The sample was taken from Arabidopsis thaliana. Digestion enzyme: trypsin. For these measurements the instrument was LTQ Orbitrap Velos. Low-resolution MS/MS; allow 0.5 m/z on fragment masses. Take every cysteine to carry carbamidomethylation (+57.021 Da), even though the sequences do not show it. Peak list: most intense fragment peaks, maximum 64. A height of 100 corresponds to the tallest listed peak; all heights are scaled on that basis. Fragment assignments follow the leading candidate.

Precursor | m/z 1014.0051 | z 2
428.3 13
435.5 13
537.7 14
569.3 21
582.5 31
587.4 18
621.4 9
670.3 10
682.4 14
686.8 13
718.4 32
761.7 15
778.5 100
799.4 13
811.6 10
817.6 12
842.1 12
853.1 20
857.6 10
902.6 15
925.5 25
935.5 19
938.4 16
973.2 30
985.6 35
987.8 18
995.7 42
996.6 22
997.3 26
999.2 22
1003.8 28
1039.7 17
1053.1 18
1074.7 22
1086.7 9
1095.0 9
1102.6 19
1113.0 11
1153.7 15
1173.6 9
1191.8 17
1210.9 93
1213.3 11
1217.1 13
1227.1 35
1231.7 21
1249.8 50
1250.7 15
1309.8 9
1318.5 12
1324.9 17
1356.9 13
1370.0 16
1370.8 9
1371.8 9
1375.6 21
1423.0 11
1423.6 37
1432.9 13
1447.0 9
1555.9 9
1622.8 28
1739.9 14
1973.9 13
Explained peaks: 435.5 = y3 +FIR | 582.5 = y4 +F | 778.5 = y6 +PV | 925.5 = y7 +F | 1039.7 = y8 +N | 1153.7 = y9 +N | 1210.9 = y10 +G | 1309.8 = y11 +V | 1423.0 = y12 +L | 718.4 = b6 | 817.6 = b7 +V | 1102.6 = b10 +GNN | 1249.8 = b11 +F | 1739.9 = b15 | 587.4 = b5-18 | 799.4 = b7-18 | 857.6 = b8-17 | 1231.7 = b11-18 | 1250.7 = b11+i
Rank 1: (ac)-EGNFDLVGNNFPVFFIR [good, 85%]; or anything else [speculative, 15%]
PTMs: acetylation on the N-terminus
Mass error: +0.4 ppm
Share of listed intensity explained: 40%
Backbone bonds with an ion: 10 of 16